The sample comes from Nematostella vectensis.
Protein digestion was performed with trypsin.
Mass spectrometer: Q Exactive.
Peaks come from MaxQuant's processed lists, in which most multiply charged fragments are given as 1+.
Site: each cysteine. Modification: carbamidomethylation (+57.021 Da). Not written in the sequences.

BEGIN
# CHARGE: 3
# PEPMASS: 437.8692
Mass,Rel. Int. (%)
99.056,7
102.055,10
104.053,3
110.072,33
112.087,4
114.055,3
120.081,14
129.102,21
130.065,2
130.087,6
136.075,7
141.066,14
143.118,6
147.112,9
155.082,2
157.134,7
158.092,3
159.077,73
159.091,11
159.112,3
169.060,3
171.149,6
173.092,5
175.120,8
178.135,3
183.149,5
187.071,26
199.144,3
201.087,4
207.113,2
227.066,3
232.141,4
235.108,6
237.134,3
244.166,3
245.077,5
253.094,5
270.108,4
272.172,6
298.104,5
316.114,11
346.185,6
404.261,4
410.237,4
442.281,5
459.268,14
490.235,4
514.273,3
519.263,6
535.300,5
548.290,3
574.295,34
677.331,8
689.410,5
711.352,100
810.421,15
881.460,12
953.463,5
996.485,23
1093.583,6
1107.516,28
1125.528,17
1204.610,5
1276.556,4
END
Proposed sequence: DAEDAVHDLNGR
ID confidence: 0.99
Alternative assignments: none close
Modifications: none; Chemical formula: C52H82N18O22; Monoisotopic mass: 1310.5851 Da; Precursor mass error: +0.5 ppm; Intensity explained: 68%; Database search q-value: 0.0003; Protein: RRM domain-containing protein (NEMVEDRAFT_v1g26678, A7SAJ5); Position in protein: 47-58; Species: Nematostella vectensis; Precursor neutral mass: 1310.586 Da; Order taken from the database: D1-A2
Peak labels:
y1: 175.12
y2: 232.14
y3: 346.19
y4: 459.27
y5: 574.30
y6: 711.35
y7: 810.42
y8: 881.46
y9: 996.49
y10: 1125.53
b2: 187.07
b3: 316.11
y1-NH3: 158.09
y9-NH3²⁺: 490.24
y10-H2O: 1107.52
b2-H2O: 169.06
b3-H2O: 298.10
a2: 159.08
int. AE-CO: 173.09
int. AE: 201.09
int. ED-H2O: 227.07
int. VH: 237.13
int. ED: 245.08
int. HD: 253.09
imm(E): 102.06
imm(H): 110.07
imm(R-NH3): 112.09